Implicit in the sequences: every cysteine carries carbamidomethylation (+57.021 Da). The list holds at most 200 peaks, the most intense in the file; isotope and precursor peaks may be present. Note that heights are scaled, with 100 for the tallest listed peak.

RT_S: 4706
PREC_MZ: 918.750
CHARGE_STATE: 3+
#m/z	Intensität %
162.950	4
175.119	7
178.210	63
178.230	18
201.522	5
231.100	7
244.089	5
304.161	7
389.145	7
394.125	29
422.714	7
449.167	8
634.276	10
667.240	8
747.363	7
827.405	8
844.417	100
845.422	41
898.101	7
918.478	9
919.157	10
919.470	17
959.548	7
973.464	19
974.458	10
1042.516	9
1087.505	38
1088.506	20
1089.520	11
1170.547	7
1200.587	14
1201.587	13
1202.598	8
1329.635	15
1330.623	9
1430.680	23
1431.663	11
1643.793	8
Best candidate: YDDMAAAMK[GG]NVTELNEPLSNEER
Conf.: 99%
Not ruled out: none
Theoretical neutral mass: 2753.2273 Da
Share of listed intensity explained: 63%
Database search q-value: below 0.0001
Protein: 14-3-3 protein gamma (YWHAG, P61981)
Location: 20-42
Protein's organism: Homo sapiens
Ions assigned: 175.119: y1+; 304.161: y2+; 634.276: y5+; 747.363: y6+; 844.417: y7+; 422.714: y7++; 973.464: y8+; 1087.505: y9+; 1200.587: y10+; 1329.635: y11+; 1430.680: y12+; 1643.793: y14+; 394.125: b3+; 667.240: b6+; 231.100: internal TE; 845.422: y7+ isotope; 1088.506: y9+ isotope; 1201.587: y10+ isotope; 1202.598: y10+ 2nd isotope

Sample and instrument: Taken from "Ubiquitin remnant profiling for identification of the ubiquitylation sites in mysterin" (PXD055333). The sample derives from Homo sapiens. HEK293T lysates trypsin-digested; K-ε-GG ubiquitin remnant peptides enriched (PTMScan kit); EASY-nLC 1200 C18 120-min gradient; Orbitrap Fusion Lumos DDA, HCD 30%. The sample: strain: HEK293T; material: cells; genotype: mysterin wild type overexpression; extract: K-ε-GG ubiquitin remnant peptide enrichment. Digestion: trypsin. Data were collected with HCD fragmentation on Orbitrap Fusion Lumos.